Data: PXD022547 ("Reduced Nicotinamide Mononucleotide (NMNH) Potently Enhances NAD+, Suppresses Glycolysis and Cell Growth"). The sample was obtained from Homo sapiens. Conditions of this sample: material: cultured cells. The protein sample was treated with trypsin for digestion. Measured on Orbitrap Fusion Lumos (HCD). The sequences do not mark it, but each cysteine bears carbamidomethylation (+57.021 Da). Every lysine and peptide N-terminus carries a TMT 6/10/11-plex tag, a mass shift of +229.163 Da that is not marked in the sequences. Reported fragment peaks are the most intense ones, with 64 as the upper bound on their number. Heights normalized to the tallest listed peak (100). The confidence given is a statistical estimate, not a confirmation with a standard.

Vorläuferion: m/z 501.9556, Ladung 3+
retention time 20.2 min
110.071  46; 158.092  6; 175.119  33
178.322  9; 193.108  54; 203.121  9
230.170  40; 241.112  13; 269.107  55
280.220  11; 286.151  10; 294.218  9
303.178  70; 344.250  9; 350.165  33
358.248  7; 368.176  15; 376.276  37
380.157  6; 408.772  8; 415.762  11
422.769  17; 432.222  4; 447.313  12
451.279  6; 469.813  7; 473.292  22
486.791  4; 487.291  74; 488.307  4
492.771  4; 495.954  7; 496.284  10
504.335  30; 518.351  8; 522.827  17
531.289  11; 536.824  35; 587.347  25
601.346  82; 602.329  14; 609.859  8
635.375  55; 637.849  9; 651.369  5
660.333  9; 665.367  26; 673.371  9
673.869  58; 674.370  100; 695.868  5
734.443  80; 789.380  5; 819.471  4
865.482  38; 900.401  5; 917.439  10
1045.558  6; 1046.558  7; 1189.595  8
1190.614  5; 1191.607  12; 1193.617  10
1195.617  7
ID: KQEEVEQR
Probability correct: 0.99
Monoisotopic mass: 1502.8459 Da
Error: -0.6 ppm
Cleavages seen: 7 of 7
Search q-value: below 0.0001
Source protein: Protein preY, mitochondrial (PYURF, Q96I23)
Protein positions: 107-114
Observed mass: 1502.845 Da
Assignments: y1-NH3 = 158.09 | y1 = 175.12 | intact tag = 230.17 | y2-NH3 = 286.15 | b1 2+ = 294.22 | y2 = 303.18 | b2 2+ = 358.25 | b3 2+ = 422.77 | y3 = 432.22 | b4 2+ = 487.29 | precursor-H2O 3+ = 495.95 | precursor-NH3 3+ = 496.28 | y4 = 531.29 | b5 2+ = 536.82 | b6 2+ = 601.35 | y5 = 660.33 | y6 = 789.38 | y7-NH3 = 900.40 | y7 = 917.44